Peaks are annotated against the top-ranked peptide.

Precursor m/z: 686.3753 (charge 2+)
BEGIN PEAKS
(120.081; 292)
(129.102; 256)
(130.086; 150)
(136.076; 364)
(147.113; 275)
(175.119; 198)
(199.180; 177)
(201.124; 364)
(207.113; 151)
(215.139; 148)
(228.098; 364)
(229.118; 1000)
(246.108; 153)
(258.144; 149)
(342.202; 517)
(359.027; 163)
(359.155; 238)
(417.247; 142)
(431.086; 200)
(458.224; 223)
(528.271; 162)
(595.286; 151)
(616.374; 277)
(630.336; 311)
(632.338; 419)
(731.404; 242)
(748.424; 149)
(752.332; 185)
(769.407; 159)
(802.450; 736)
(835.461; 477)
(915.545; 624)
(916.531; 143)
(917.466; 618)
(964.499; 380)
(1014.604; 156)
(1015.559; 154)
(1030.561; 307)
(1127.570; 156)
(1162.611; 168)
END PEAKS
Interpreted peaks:
229.118 b2+
802.450 y8+
917.466 y9+
342.202 b3+
632.338 y6+
201.124 a2+
1030.561 y10+
147.113 y1+
129.102 y1-H2O+
731.404 y7+
528.271 y5-NH3+
130.086 y1-NH3+
258.144 y2-NH3+
417.247 y4+
ID: VELLDAVSQAAQK
How sure: 99%
Next best: -
PTMs: none
Formula: C59H102N16O21
Mass error: -3.3 ppm
Organism: Homo sapiens
Precursor neutral mass: 1370.736 Da
Residues whose order the peaks leave open: V1-E2, S8-Q9, A10-Q12

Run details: The sample was prepared from Homo sapiens. Fragment ions were generated by HCD.